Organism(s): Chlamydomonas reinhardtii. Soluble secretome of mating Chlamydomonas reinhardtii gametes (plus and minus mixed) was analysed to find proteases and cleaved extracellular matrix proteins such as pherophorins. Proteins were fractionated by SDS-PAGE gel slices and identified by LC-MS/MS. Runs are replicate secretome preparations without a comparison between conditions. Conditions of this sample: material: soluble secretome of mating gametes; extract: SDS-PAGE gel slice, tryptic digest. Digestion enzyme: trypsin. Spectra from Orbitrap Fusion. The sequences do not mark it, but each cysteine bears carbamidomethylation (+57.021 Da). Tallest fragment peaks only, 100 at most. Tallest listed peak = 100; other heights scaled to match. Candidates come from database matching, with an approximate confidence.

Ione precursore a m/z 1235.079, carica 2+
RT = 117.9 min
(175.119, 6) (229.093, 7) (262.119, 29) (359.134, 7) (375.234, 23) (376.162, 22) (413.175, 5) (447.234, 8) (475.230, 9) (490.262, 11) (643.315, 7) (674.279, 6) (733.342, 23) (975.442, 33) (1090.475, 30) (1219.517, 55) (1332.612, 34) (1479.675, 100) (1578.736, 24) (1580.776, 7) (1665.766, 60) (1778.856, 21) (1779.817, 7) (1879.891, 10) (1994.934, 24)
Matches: {"FNNVDTLSVFIEDNQGGEDVTR": 0.99}
Formula: C105H161N29O40 | Matched intensity: 95% | Bonds covered: 16 of 21 | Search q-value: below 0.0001 | Taxon: Chlamydomonas reinhardtii | Order taken from the database: F1-N2, N14-Q15, G16-E18, V20-T21
Matched peaks:
175.119 → y1
375.234 → y3
490.262 → y4
733.342 → y7
975.442 → y9
1090.475 → y10
1219.517 → y11
1332.612 → y12
1479.675 → y13
1578.736 → y14
1665.766 → y15
1778.856 → y16
1879.891 → y17
1994.934 → y18
262.119 → b2
376.162 → b3
475.230 → b4
359.134 → b3-NH3
674.279 → b6-NH3
447.234 → a4
229.093 → NN internal